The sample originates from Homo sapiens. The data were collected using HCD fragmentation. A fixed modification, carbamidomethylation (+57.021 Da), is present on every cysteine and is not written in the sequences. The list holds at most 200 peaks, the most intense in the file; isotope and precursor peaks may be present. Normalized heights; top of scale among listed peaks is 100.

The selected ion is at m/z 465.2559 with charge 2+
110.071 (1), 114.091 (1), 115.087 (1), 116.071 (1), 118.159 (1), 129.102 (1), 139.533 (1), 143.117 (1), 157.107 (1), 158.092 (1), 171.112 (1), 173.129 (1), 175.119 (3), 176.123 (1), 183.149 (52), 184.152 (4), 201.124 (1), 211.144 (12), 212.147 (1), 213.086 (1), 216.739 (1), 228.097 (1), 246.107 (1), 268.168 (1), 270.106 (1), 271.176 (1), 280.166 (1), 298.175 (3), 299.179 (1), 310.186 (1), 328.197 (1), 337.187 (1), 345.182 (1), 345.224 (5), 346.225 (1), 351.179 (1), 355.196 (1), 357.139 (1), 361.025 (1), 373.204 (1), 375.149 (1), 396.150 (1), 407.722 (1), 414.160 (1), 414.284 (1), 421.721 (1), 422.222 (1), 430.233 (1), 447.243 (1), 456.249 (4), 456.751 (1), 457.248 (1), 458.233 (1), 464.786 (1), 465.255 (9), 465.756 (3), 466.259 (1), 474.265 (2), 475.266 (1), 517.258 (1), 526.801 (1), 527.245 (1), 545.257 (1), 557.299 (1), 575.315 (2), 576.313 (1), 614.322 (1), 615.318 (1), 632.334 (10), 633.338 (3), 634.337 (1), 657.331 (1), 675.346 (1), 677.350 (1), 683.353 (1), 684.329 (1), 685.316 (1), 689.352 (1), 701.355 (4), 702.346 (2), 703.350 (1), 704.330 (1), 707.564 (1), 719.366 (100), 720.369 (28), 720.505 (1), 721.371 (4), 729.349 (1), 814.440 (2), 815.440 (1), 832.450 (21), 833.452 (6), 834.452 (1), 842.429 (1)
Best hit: PISGTEGLR
ID confidence: near certain, 99%
PTMs: none
Theoretical neutral mass: 928.4978 Da
Precursor mass error: -0.6 ppm
Bond coverage: 7 of 8
Protein match: Peroxisomal 2,4-dienoyl-CoA reductase [(3E)-enoyl-CoA-producing] (DECR2, Q9NUI1)
Residues: 210-218
Species: Homo sapiens
Stretches of unproven order: G7-L8
Matched peaks: 175.12 (y1) | 345.22 (y3) | 474.27 (y4) | 575.32 (y5) | 632.33 (y6) | 719.37 (y7) | 832.45 (y8) | 211.14 (b2) | 298.18 (b3) | 355.20 (b4) | 157.11 (y1-18) | 158.09 (y1-17) | 271.18 (y2-17) | 328.20 (y3-17) | 557.30 (y5-18) | 614.32 (y6-18) | 701.36 (y7-18) | 702.35 (y7-17) | 351.18 (y7-18^2+) | 814.44 (y8-18) | 407.72 (y8-18^2+) | 280.17 (b3-18) | 337.19 (b4-18) | 183.15 (a2) | 465.26 (parent^2+) | 143.12 (GL-28 internal) | 171.11 (GL internal) | 173.13 (IS-28 internal) | 201.12 (IS internal) | 228.10 (SGT-18 internal) | 246.11 (SGT internal) | 375.15 (SGTE internal) | 176.12 (y1 isotope) | 184.15 (a2 isotope) | 212.15 (b2 isotope) | 299.18 (b3 isotope) | 346.23 (y3 isotope) | 465.76 (parent^2+ isotope) | 466.26 (parent^2+ 2nd isotope) | 475.27 (y4 isotope) | 576.31 (y5 isotope) | 633.34 (y6 isotope) | 634.34 (y6 2nd isotope) | 703.35 (y7-17 isotope) | 720.37 (y7 isotope) | 721.37 (y7 2nd isotope) | 815.44 (y8-18 isotope) | 833.45 (y8 isotope) | 834.45 (y8 2nd isotope)